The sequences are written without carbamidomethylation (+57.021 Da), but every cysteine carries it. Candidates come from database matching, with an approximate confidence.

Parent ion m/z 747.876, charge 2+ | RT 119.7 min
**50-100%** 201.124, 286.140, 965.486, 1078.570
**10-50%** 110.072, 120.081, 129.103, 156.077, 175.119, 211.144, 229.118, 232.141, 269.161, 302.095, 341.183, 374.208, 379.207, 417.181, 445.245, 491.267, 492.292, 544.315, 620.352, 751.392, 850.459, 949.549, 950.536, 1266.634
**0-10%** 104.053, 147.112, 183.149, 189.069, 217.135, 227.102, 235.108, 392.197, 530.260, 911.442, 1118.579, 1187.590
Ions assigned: y1 = 175.12, y2 = 232.14, y3 = 379.21, y4 = 492.29, y5 = 620.35, y6 = 751.39, y7 = 850.46, y8 = 965.49, y9 = 1078.57, y11 = 1266.63, b2 = 229.12, b3 = 286.14, b4 = 417.18, b5 = 530.26, a2 = 201.12, internal GM = 189.07, immonium M = 104.05, immonium F = 120.08
Proposed sequence: DLGMLDVMQIFGR
How sure: 99%
Lower-ranked matches: none in contention
PTMs: none | Molecular formula: C65H107N17O19S2 | Theoretical neutral mass: 1493.7371 Da | Intensity explained: 68% | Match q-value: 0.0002 | Stretches of unproven order: D1-L2

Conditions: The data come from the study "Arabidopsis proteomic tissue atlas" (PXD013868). The sample originates from Arabidopsis thaliana. Sample details: strain: Columbia-0; genotype: wild type. The proteins were cleaved with trypsin. The spectra come from Q Exactive HF, and fragmentation was by HCD.